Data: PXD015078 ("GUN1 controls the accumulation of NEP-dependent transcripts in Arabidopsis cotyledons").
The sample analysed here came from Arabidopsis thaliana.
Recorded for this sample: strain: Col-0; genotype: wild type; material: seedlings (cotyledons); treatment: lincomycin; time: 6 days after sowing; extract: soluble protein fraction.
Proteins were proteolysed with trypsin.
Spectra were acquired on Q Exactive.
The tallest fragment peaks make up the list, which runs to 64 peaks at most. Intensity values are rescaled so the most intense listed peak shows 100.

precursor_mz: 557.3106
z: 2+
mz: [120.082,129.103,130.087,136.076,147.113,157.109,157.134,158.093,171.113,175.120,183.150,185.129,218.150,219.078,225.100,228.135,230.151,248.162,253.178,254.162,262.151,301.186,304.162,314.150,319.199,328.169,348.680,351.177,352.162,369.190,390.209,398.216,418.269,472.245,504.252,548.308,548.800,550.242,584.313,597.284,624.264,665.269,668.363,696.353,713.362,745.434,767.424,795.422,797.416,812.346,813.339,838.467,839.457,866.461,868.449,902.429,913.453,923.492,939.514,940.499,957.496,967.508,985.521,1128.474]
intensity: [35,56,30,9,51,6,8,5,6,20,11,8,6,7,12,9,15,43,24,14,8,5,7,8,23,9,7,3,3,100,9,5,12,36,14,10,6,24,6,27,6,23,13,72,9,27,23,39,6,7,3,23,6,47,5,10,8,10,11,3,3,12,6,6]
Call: RPDPMVVATK
P(correct): 99%
Other contenders: none found
Mods: none; Theoretical neutral mass: 1112.6012 Da; Error: +4.9 ppm; Explained intensity: 64%; Bond coverage: 7 of 9
Fragment ions:
129.10 y1-18
130.09 y1-17
147.11 y1
171.11 internal-VA
230.15 y2-18
248.16 y2
254.16 b2
301.19 y3-18
319.20 y3
328.17 internal-PMV
348.68 b6^2
351.18 b3-18
352.16 b3-17
369.19 b3
398.22 b7^2
418.27 y4
548.31 p-18^2
548.80 p-17^2
597.28 b5
668.36 a6
696.35 b6
745.43 y7
767.42 a7
795.42 b7
838.47 a8
866.46 b8
939.51 a9
967.51 b9